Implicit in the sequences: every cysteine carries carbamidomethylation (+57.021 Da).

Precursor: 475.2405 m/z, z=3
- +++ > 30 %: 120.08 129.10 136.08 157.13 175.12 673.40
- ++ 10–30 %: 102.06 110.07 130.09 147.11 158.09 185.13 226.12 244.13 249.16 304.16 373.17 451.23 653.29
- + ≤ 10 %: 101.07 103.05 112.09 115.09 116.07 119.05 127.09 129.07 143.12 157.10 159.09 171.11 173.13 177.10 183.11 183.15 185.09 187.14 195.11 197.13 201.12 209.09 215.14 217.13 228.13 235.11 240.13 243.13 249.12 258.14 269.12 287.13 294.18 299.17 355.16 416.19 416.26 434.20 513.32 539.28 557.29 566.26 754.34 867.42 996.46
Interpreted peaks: y1+ (175.12) | y2+ (304.16) | y3+ (451.23) | y3++ (226.12) | y4+ (566.26) | y5+ (653.29) | y6+ (754.34) | y7+ (867.42) | y8+ (996.46) | b2+ (185.13) | b5+ (557.29) | y1-NH3+ (158.09) | y2-NH3+ (287.13) | y3-NH3+ (434.20) | b5-H2O+ (539.28) | a2+ (157.13) | internal DKE-H2O (355.16) | internal DKE (373.17) | imm(E) (102.06) | imm(R-NH3) (112.09) | imm(F) (120.08)
What it could be:
1. ALDKELTSDFER - 99%
Modified residues: none
Chemical formula: C61H98N16O23
Precursor error: +0.4 ppm
Share of listed intensity explained: 43%
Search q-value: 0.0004
Residues whose order the peaks leave open: A1-L2, D3-K4

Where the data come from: Digestion enzyme: trypsin. Ion dissociation was performed by HCD.